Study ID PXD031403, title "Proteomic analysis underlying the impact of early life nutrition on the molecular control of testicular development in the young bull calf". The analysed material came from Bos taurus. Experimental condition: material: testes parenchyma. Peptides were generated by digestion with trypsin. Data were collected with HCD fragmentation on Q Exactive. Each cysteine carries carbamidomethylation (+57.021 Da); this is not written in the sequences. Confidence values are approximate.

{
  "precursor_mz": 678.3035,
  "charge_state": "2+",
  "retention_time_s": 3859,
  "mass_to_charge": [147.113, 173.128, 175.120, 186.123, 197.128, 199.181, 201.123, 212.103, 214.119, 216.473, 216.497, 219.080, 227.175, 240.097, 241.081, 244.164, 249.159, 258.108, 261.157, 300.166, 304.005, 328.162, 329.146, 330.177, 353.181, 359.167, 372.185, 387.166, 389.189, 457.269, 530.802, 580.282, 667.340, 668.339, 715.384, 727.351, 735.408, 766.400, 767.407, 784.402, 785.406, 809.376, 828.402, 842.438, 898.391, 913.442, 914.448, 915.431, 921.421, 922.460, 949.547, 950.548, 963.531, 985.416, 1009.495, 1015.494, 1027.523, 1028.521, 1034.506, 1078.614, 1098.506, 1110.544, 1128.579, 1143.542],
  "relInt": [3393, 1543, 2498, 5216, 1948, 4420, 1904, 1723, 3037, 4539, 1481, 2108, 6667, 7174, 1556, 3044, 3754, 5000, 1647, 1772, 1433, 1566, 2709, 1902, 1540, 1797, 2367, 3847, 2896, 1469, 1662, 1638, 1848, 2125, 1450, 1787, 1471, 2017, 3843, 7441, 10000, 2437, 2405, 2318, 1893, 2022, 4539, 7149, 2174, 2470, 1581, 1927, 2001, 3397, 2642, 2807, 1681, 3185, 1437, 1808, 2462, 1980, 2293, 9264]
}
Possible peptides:
1) EQLSDMM[+15.9949]MLNK 0.30
2) EQLSDMMM[+15.9949]LNK 0.30
3) EQLSDM[+15.9949]MMLNK 0.25
Localization is not certain.
Protein match: Ras GTPase-activating-like protein IQGAP1 (IQGAP1, A0A3Q1MIB0)
Position in protein: 943-953
Organism: Bos taurus
Observed mass: 1354.592 Da
Fragment matches (best match): 147.11: y1+, 261.16: y2+, 898.39: y7+, 985.42: y8+, 1098.51: y9+, 258.11: b2+, 921.42: y8-CH4SO+, 1034.51: y9-CH4SO+, 240.10: b2-H2O+, 241.08: b2-NH3+, 353.18: b3-H2O+
Apparently also in the isolation window: NVDLSTFYQNR, 2+, precursor 678.83. Ions: 175.12: y1+, 214.12: b2+, 329.15: b3+, 580.28: y4+, 727.35: y5+, 828.40: y6+, 915.43: y7+, 1028.52: y8+, 1143.54: y9+